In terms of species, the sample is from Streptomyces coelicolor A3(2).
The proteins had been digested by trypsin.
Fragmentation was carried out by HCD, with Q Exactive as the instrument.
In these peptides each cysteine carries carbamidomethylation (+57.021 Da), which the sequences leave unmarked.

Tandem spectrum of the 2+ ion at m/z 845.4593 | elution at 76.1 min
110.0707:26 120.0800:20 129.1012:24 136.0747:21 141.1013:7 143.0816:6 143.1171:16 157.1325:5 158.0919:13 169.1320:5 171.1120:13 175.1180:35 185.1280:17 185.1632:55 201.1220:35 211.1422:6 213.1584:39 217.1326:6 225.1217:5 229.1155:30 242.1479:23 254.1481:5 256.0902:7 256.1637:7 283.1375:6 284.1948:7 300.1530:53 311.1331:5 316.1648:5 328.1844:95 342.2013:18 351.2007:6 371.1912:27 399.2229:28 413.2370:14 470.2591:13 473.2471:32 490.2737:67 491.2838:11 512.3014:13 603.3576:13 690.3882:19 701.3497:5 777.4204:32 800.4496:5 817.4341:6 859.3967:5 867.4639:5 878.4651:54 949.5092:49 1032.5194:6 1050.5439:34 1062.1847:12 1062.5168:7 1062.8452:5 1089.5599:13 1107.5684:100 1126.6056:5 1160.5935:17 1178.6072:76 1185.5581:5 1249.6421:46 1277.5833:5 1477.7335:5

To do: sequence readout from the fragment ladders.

Precursor m/z 845.4593, charge 2+, neutral mass 1688.904 Da.

y fragments, read from the C-terminus, starting with one water and one proton (19.018):
y1 175.1180: +156.1002 = R
y 490.2737: +315.1557 = an unresolved gap
y 603.3576: +113.0839 = L/I
y 690.3882: +87.0306 = S
y 777.4204: +87.0322 = S
y 878.4651: +101.0447 = T
y 949.5092: +71.0441 = A
y 1050.5439: +101.0347 = T
y 1107.5684: +57.0245 = G
y 1178.6072: +71.0388 = A
y 1249.6421: +71.0349 = A
From the last y ion to the whole peptide (MH+): 440.27 = an unresolved gap

b-ion ladder, read starting at the N-terminus, from a single proton (1.007):
b2 213.1584: +212.1511 = a gap that fits L/I + V (order open)
b3 328.1844: +115.0260 = D
b5 512.3014: +184.1170 = a gap that fits A + L/I (order open)

Across the two ladders, b 328.1844 to the complement of y 1249.6421: 113.09 = L/I

These singly charged ions give only part of the sequence: {212.1511}DLAAGTATSSL{315.1557}R. L stands for leucine or isoleucine, which have the same mass.

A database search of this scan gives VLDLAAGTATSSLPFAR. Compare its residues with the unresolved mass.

- VL: calculated 212.152, observed 212.1511
- PFA: calculated 315.158, observed 315.1557
The whole peptide comes to 1688.910 Da, against 1688.904 measured.

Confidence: 99%
Ion assignments:
- F immonium, 120.0800
- int. AA, 143.0816
- int. LA-CO, 157.1325
- y1-NH3, 158.0919
- y1, 175.1180
- int. LA, 185.1280
- a2, 185.1632
- int. SL, 201.1220
- int. LP, 211.1422
- b2, 213.1584
- int. LD, 229.1155
- int. LAA, 256.1637
- int. DLA, 300.1530
- int. PFA, 316.1648
- b3, 328.1844
- int. LDL, 342.2013
- int. DLAA, 371.1912
- int. LDLA, 413.2370
- y4-NH3, 473.2471
- y4, 490.2737
- b5, 512.3014
- y5, 603.3576
- y6, 690.3882
- y7, 777.4204
- y8, 878.4651
- y9, 949.5092
- y10, 1050.5439
- y11-H2O, 1089.5599
- y11, 1107.5684
- y12-H2O, 1160.5935
- y12, 1178.6072
- y13, 1249.6421